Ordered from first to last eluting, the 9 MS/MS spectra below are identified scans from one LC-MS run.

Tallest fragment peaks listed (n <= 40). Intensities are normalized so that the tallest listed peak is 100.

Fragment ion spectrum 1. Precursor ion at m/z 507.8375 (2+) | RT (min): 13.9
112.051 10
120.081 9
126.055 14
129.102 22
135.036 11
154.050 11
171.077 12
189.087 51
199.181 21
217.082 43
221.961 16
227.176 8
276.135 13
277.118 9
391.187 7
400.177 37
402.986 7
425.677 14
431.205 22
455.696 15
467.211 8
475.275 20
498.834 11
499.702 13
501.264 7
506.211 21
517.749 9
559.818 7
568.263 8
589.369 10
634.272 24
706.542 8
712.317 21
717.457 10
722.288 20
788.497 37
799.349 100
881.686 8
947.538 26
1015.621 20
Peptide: IIAKSLKNK
Confidence in the match: 90%
Explained intensity: 16%
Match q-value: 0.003
Order taken from the database: S5-K9
Peak labels: y5 589.37, y6 717.46, y7 788.50, b2 227.18, y1-18 129.10, a2 199.18, precursor-18(2+) 498.83

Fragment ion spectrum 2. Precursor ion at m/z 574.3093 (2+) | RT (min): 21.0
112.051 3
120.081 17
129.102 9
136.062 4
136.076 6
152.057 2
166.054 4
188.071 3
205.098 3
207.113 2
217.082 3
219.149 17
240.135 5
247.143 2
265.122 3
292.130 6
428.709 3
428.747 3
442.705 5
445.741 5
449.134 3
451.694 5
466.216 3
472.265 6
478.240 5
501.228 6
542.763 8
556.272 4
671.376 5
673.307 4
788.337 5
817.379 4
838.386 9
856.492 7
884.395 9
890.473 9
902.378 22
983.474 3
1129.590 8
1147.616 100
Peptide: KEKGEVGKSW
Confidence in the match: 90%
Explained intensity: 45%
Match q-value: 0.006
Order taken from the database: K1-E2, K3-V6, G7-K8
Peak labels: y1 205.10, y2 292.13, y8 890.47, y8(2+) 445.74, b6 671.38, b8 856.49, b8(2+) 428.75, b9(2+) 472.27, b2-18 240.14, precursor 1147.62
Apparently also in the isolation window: FVNDDRHVM(+15.99), 2+, precursor 574.76. Ions: y1 166.05, b2 247.14, y2 265.12, y5 673.31, y6 788.34, y7 902.38, b8 983.47

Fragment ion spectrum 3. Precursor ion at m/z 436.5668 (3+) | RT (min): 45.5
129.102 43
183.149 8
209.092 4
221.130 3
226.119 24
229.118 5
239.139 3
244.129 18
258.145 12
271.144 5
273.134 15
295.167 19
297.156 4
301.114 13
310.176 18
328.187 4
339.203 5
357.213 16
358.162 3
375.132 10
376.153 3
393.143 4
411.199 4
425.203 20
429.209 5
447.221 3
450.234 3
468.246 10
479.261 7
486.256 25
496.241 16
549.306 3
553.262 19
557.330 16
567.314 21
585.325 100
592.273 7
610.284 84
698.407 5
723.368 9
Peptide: KEVEVIGGADKY
Confidence in the match: 99%
Explained intensity: 71%
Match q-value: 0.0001
Order taken from the database: K1-E2, K11-Y12
Peak labels: y2 310.18, y3 425.20, y4 496.24, y5 553.26, y6 610.28, y7 723.37, b2 258.15, b3 357.21, b4 486.26, b5 585.33, b6 698.41, y6-18 592.27, b3-18 339.20, b4-18 468.25, b5-18 567.31, a5 557.33, int EV 229.12, int DK 244.13, int GGAD 301.11, int VEV 328.19, int EVE 358.16

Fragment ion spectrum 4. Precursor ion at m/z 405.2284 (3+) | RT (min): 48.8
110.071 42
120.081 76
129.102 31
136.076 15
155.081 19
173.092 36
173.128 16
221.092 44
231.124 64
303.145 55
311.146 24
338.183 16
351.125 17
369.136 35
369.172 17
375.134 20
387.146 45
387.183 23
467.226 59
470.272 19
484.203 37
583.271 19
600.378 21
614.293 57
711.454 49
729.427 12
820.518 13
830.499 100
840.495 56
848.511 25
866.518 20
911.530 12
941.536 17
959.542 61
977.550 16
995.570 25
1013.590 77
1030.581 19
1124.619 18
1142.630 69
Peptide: AELRAEIKHF
Confidence in the match: 90%
Explained intensity: 32%
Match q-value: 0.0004
Order taken from the database: L3-R4, A5-K8, H9-F10
Peak labels: y2 303.15, y8 1013.59, y9 1142.63, b4 470.27, b8 911.53, y8-18 995.57, y9-18 1124.62, b9-18 1030.58, a2 173.09, immonium H 110.07, immonium F 120.08

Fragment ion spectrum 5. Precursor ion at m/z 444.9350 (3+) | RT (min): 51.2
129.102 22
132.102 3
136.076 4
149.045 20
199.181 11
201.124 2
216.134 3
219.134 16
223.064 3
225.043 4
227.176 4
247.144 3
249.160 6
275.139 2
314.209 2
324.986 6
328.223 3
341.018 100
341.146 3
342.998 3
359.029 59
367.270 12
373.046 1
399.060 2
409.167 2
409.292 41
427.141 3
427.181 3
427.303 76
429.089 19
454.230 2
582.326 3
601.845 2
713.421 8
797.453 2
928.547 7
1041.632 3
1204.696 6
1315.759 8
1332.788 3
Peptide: KYISKPENLKL
Confidence in the match: 90%
Explained intensity: 7%
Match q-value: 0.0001
Order taken from the database: S4-K5, P6-K10
Peak labels: y1 132.10, y6 713.42, y8 928.55, y9 1041.63, y10 1204.70, b2-17 275.14, precursor 1332.79, immonium Y 136.08

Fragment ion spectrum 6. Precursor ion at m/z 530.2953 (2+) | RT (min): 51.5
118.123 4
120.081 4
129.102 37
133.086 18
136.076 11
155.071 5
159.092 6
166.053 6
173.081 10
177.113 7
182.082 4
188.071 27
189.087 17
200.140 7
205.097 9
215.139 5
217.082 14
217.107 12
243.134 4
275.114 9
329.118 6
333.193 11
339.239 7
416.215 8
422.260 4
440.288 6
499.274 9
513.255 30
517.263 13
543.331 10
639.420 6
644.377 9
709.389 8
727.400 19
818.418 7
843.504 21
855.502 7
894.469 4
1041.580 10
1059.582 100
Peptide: SEAKTPIKW
Confidence in the match: 99%
Explained intensity: 52%
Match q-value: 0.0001
Order taken from the database: S1-E2, A3-K4, P6-I7
Peak labels: y1 205.10, y2 333.19, y4 543.33, y5 644.38, y7 843.50, y7(2+) 422.26, b2 217.08, b4 416.22, b5 517.26, b7 727.40, b8 855.50, b7-18 709.39, a2 189.09, precursor 1059.58, int PIK 339.24, int KTPI 440.29, immonium W 159.09

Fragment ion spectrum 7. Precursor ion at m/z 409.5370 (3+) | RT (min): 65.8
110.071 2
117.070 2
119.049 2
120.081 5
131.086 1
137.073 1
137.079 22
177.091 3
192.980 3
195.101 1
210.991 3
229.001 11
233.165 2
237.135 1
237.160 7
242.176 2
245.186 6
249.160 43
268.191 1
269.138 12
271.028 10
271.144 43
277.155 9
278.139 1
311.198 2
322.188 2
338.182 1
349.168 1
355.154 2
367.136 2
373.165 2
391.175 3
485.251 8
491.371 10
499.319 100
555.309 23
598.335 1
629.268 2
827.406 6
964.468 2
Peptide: YVHNDIFRY
Confidence in the match: 90%
Explained intensity: 8%
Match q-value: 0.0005
Order taken from the database: Y1-V2, N4-D5, R8-Y9
Peak labels: y2 338.18, y3 485.25, y4 598.34, y6 827.41, y7 964.47, b5 629.27, immonium H 110.07, immonium F 120.08

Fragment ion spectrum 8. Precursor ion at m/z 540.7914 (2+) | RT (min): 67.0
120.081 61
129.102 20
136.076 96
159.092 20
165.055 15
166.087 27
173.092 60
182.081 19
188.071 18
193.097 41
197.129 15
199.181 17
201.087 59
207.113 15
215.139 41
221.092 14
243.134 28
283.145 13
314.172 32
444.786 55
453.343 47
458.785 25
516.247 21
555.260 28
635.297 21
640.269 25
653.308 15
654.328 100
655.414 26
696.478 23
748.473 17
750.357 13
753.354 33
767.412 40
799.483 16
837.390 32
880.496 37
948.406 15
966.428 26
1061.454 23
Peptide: AELIVKNM(+15.99)F
Confidence in the match: 99%
Explained intensity: 36%
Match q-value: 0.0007
Order taken from the database: A1-E2, K6-M8
Peak labels: y1 166.09, y4 555.26, y5 654.33, y6 767.41, y7 880.50, b2 201.09, b3 314.17, a2 173.09, immonium F 120.08

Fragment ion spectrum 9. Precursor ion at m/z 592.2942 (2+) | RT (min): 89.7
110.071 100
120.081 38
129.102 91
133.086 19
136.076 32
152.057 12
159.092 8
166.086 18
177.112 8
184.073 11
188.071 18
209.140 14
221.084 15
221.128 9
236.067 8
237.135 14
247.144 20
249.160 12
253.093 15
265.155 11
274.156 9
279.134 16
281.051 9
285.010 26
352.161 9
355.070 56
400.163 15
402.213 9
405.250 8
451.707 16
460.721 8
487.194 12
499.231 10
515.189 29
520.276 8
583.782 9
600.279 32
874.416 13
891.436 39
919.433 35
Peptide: KYIDFDHVF
Confidence in the match: 99%
Explained intensity: 51%
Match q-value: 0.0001
Order taken from the database: K1-I3, F5-D6
Peak labels: y1 166.09, y2 265.16, y3 402.21, b3 405.25, b4 520.28, b7 919.43, y2-18 247.14, y4-18 499.23, y7-18 874.42, b2-18 274.16, b7-17(2+) 451.71, a7 891.44, precursor-17(2+) 583.78, int DHV 352.16, int FDH 400.16, int DFDH 515.19, immonium H 110.07, immonium F 120.08, immonium Y 136.08

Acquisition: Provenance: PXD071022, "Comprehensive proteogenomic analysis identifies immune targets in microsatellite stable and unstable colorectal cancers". The sample material stems from Homo sapiens. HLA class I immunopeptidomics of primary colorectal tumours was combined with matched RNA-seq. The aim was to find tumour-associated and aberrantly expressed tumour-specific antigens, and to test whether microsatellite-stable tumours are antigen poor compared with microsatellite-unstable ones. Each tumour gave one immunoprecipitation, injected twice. Experimental condition: material: primary tumor tissue (sigmoid colon); clinical group: colon adenocarcinoma; extract: HLA class I peptides (W6/32 immunoprecipitation). Measurement was carried out with no protease digestion. Mass spectrometer used: Orbitrap Ascend.